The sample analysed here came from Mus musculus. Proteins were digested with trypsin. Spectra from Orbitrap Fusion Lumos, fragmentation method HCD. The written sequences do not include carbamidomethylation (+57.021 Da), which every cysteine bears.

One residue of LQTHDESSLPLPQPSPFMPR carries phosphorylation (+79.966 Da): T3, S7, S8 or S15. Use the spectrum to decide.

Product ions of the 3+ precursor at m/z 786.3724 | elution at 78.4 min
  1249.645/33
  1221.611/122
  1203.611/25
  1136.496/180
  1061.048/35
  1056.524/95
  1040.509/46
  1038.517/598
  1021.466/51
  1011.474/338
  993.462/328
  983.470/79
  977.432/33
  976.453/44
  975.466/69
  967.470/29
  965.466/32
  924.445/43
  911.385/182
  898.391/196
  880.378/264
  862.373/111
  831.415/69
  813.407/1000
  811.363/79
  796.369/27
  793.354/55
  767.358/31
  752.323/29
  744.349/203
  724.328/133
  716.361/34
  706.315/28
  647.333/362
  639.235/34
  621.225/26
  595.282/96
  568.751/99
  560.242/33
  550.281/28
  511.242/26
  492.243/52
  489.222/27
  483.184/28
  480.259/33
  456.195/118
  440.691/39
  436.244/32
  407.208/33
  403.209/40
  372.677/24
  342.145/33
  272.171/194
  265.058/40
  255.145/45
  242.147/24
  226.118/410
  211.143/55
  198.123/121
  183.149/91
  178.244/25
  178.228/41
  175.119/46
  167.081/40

Checked against b(8) at 898.391, y(7) at 911.385 and b(9) at 1011.474: S15 fits, no fit for S8. Fits S15, not S7: b(8) at 898.391, y(7) at 911.385 and b(9) at 1011.474. Modification at S15 explains b(8) at 898.391, y(7) at 911.385 and b(9) at 1011.474; modification at T3 does not. Site assignment: S15 (LQTHDESSLPLPQPS[+79.9663]PFMPR).

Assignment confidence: firm, 99%
Marked peaks: y(1) (175.119), LP-CO internal (183.149), PQ-CO internal (198.123), LP internal (211.143), PQ internal (226.118), b(2) (242.147), y(2)-NH3 (255.145), PS[+79.9663] internal (265.058), y(2) (272.171), y(3) (403.209), y(7)-H3PO4^2 (407.208), b(8)-H2O^2 (440.691), y(7)^2 (456.195), b(4) (480.259), THDE internal (483.184), y(4) (550.281), y(9)-NH3^2 (560.242), y(9)^2 (568.751), b(5) (595.282), y(5) (647.333), b(6)-H2O (706.315), y(6)-H3PO4 (716.361), b(6) (724.328), b(7)-H2O (793.354), b(7) (811.363), y(7)-H3PO4 (813.407), b(8)-H2O (880.378), b(8) (898.391), y(7) (911.385), b(9)-H2O (993.462), b(9) (1011.474), y(9)-H3PO4 (1038.517), y(9) (1136.496), b(11)-H2O (1203.611), b(11) (1221.611)